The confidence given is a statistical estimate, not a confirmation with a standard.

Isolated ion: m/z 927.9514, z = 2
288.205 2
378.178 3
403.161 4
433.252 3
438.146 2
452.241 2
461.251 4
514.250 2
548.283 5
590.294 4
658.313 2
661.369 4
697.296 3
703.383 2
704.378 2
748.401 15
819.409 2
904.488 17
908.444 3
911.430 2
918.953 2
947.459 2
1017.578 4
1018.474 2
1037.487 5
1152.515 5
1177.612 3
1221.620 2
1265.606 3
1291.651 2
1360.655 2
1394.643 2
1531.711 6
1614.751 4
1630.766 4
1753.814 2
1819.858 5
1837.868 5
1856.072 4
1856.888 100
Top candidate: (pyro)-QLVHELDEAEYQEIR
Chance of being right: 0.99
Mass error: +4.7 ppm
Bonds covered: 9 of 14
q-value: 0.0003
Protein: Proteasome activator complex subunit 1 (Psme1, P97371)
Position in protein: 199-213
Organism: Mus musculus
Precursor neutral mass: 1853.888 Da
Residues whose order the peaks leave open: Q1-L2, E10-E13, I14-R15
Fragment matches: y2 (288.205), b4 (461.251), b5 (590.294), b6 (703.383), y6-18 (819.409), y7 (908.444), precursor-18(2+) (918.953), b8 (947.459), b9 (1018.474), y8 (1037.487), y9 (1152.515), y10 (1265.606), y11 (1394.643), y12 (1531.711), y13 (1630.766)

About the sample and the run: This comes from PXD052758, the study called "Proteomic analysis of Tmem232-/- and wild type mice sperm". The sample analysed here came from Mus musculus. Sample details: material: sperm from caudal epididymis; time: 8 weeks old; multiplexed genotypes: Tmem232 knockout and wild type. Digestion: trypsin. Instrument used: timsTOF Pro. Charge deconvolution was applied to those fragments whose charge was readable.